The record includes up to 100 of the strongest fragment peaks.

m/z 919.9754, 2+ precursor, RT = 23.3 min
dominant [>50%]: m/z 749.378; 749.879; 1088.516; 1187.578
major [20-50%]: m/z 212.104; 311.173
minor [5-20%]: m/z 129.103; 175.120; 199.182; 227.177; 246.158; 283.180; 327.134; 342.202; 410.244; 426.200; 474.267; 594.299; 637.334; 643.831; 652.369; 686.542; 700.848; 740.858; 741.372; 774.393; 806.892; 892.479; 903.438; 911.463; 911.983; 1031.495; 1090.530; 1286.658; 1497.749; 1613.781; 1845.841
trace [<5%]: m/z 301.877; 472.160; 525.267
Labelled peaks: y13 2+ M+1 749.879, y13 2+ 749.378, y9 1088.516, y10 1187.578, internal PNV 311.173, internal PN 212.104, y14 2+ 806.892, y7 903.438, internal DPNV 426.200, b3 342.202, y1 175.120, a2 199.182, b6 652.369, y12 2+ 700.848, y11 1286.658, y13 1497.749, y5 637.334, y11 2+ 643.831, prec-NH3 2+ 911.463, y2 246.158, y6 774.393, internal PNVV 410.244, y13-NH3 2+ 740.858, internal DPN 327.134, y8 1031.495, y10 2+ 594.299, y4 474.267, b2 227.177
Peptide call: ILDPNVVGQEHYEVAR, probability 99%
Monoisotopic mass: 1837.9323 Da | Bond coverage: 13 of 15 | Source protein: ATP synthase subunit beta (atpD, A0A1M6HP77) | Residues: 346-361 | Measured neutral mass: 1837.936 Da | Order taken from the database: E13-V14

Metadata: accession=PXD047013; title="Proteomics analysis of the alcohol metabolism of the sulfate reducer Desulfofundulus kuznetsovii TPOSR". The sample originates from Desulfofundulus sp. TPOSR. Sample conditions: strain: TPOSR (DSM 110707); genome: GCF_011393055.1; material: cells; treatment: lactate (20 mM) as electron donor; time: mid-exponential phase. The protein sample was treated with trypsin for digestion. Recorded with HCD fragmentation (instrument: Orbitrap Exploris 480).